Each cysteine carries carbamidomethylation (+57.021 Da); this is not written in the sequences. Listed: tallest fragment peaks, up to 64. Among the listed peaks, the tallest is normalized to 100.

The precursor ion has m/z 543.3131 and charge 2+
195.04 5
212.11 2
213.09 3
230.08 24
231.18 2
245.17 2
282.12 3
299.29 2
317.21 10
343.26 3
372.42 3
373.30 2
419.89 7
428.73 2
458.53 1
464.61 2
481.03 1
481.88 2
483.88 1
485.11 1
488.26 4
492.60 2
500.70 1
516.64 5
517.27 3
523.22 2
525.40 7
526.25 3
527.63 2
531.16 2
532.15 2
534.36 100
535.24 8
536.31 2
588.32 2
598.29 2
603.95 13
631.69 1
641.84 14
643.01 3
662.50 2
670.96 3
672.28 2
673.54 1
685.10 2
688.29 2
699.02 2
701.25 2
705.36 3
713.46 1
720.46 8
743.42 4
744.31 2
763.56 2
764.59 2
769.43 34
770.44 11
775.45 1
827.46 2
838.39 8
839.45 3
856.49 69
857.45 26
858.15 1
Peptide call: TQSPAIDILK
Conf.: 99%
Modifications: none; Precursor mass error: -1.1 ppm; Share of listed intensity explained: 65%; Cleavages seen: 4 of 9; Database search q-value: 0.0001; Residues whose order the peaks leave open: T1-Q2, P4-I6, I8-K10
Annotation: 212.11 = b2-H2O; 213.09 = b2-NH3; 230.08 = b2; 317.21 = b3; 373.30 = y3; 488.26 = y4; 534.36 = precursor-H2O++; 598.29 = b6; 769.43 = y7; 770.44 = y7 13C; 838.39 = y8-H2O; 856.49 = y8; 857.45 = y8 13C

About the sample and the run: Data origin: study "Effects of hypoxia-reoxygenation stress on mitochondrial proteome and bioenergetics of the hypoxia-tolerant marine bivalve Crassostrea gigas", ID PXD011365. The sample comes from Magallana gigas. Recorded for this sample: material: gill mitochondria; extract: phosphoprotein-enriched mitochondrial proteins. Digestion enzyme: trypsin. The fragment scans are low resolution (about ±0.5 m/z).